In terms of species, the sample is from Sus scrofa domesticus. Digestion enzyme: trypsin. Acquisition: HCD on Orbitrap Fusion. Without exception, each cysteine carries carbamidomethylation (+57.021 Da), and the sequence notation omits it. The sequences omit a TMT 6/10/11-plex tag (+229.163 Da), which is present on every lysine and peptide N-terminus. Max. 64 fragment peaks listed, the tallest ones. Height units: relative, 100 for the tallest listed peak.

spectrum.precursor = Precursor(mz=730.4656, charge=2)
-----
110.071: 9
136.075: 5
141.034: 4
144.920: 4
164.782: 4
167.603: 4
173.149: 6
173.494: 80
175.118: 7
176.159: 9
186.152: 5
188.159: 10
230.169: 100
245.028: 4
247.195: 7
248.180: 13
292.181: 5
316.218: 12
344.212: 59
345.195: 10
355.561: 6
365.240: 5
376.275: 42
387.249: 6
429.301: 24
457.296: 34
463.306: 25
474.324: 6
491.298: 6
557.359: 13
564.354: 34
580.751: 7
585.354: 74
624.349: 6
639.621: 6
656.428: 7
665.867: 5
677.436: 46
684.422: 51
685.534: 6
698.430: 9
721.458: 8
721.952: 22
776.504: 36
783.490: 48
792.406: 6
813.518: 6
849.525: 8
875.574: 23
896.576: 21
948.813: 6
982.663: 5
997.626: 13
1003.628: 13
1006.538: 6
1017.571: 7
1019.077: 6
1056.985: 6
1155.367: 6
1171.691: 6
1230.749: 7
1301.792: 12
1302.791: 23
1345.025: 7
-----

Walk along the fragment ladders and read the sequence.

Precursor: m/z 730.4656; charge: 2+; neutral mass: 1458.917 Da.

For the y series, read from the C-terminus and start from water plus a proton (19.018):
y1 376.275: +357.257 = K(+229.16)
y2 463.306: +87.031 = S
y3 564.354: +101.048 = T
y4 677.436: +113.082 = L/I
y5 776.504: +99.068 = V
y6 875.574: +99.070 = V
y7 1003.628: +128.054 = Q
From the end of the y ladder to the whole peptide (MH+): 456.30 = tentatively A + R, or L/I + N, or Q + V, after taking off the terminal +229.16, order unknown

b ladder as read from the N-terminus, with a proton (1.007) as the base:
b1 344.212: +343.205 = N with the terminal +229.16
b2 457.296: +113.084 = L/I
b3 585.354: +128.058 = Q
b4 684.422: +99.068 = V
b5 783.490: +99.068 = V
b6 896.576: +113.086 = L/I
b7 997.626: +101.050 = T
Delta (MH+ - H2O - last b): 444.29 = tentatively K(+229.16) + S, order unknown

So the match is NLQVVLTSK, and its mass works out to 1458.918 Da. Telling L from I takes more than these masses.

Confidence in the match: 0.99
Peak assignments: tag ion at 230.169, a1 at 316.218, b1 at 344.212, y1 at 376.275, a2 at 429.301, b2 at 457.296, y2 at 463.306, a3 at 557.359, y3 at 564.354, b3 at 585.354, a4 at 656.428, y4 at 677.436, b4 at 684.422, precursor-H2O++ at 721.458, precursor-NH3++ at 721.952, y5 at 776.504, b5 at 783.490, y6 at 875.574, b6 at 896.576, b7 at 997.626, y7 at 1003.628